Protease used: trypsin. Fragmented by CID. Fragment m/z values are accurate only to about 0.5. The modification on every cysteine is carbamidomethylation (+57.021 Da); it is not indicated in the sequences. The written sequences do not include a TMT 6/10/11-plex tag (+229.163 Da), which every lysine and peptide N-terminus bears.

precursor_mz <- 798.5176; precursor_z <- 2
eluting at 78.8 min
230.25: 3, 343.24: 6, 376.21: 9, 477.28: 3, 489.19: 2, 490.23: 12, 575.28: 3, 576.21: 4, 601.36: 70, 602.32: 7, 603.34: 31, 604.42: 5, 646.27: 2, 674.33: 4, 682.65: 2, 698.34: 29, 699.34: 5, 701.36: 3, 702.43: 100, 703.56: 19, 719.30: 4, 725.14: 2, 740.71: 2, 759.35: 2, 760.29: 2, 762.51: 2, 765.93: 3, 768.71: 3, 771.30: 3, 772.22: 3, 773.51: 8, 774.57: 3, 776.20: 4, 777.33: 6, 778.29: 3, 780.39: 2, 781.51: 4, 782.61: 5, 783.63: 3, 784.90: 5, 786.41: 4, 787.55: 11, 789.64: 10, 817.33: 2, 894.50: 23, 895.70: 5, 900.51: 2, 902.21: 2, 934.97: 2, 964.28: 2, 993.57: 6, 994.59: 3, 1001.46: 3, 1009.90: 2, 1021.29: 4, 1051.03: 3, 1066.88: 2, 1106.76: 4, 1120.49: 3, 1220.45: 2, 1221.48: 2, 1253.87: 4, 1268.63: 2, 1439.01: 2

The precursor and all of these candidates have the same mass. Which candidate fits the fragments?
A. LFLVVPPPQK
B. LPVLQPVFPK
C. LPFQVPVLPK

It's A: LFLVVPPPQK. Per candidate, the matched b and y ions number 12 for A, 6 for B and 6 for C.

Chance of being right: 99%
Peak assignments: [(343.24, "b1"), (376.21, "y1"), (490.23, "b2"), (575.28, "a3"), (601.36, "y3"), (602.32, "y3 isotope"), (603.34, "b3"), (604.42, "b3 isotope"), (674.33, "a4"), (698.34, "y4"), (699.34, "y4 isotope"), (702.43, "b4"), (703.56, "b4 isotope"), (773.51, "a5"), (789.64, "prec-H2O^2"), (894.50, "y6"), (895.70, "y6 isotope"), (993.57, "y7"), (994.59, "y7 isotope"), (1106.76, "y8"), (1253.87, "y9")]